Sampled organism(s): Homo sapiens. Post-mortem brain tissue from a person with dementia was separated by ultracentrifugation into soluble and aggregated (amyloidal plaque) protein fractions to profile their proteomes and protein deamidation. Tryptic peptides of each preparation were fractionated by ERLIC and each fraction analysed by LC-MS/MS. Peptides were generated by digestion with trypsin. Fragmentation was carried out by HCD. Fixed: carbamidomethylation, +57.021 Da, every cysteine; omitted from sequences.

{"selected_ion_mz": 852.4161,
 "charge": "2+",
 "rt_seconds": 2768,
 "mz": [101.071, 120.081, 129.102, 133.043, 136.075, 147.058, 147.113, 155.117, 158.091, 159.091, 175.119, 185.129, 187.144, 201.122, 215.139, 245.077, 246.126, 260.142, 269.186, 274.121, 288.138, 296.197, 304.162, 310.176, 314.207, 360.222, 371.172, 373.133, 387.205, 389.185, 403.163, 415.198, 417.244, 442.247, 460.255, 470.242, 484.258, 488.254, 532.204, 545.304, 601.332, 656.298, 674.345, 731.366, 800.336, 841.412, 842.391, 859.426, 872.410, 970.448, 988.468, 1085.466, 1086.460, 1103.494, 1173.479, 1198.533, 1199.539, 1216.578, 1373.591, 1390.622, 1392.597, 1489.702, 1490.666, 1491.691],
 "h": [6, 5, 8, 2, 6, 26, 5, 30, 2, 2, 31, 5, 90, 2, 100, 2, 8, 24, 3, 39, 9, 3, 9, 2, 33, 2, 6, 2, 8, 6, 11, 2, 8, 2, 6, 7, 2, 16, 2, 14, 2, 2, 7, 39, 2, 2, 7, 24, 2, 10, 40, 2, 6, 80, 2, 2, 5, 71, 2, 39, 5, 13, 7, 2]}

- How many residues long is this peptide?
  Residues: 14.

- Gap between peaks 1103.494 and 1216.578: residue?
  Observed 113.084, residue mass 113.084, matched to leucine or isoleucine (L/I).

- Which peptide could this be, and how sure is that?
  [+43.0058]-TLVMLDEQGEQLER - 0.95

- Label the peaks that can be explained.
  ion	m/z
y(1) +R	175.119
y(2) +E	304.162
y(3) +L	417.244
y(4) +Q	545.304
y(5) +E	674.345
y(6) +G	731.366
y(7) +Q	859.426
y(8) +E	988.468
y(9) +D	1103.494
y(10) +L	1216.578
b(4)	488.254
b(5) +L	601.332
y(1)-NH3	158.091
y(7)-H2O	841.412
y(9)-NH3	1086.460
b(4)-H2O	470.242
a(4)	460.255
int. DE	245.077
int. DEQ	373.133
immonium Q	101.071

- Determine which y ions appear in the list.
  y1, y2, y3, y4, y5, y6, y7, y8, y9 and y10.

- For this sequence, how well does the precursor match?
  That is an error of -1.1 ppm, since the calculated m/z is 852.4171.

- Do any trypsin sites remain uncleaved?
  No missed cleavages.

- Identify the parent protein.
  Synaptosomal-associated protein 25 (SNAP25, P60880), residues 46 to 59.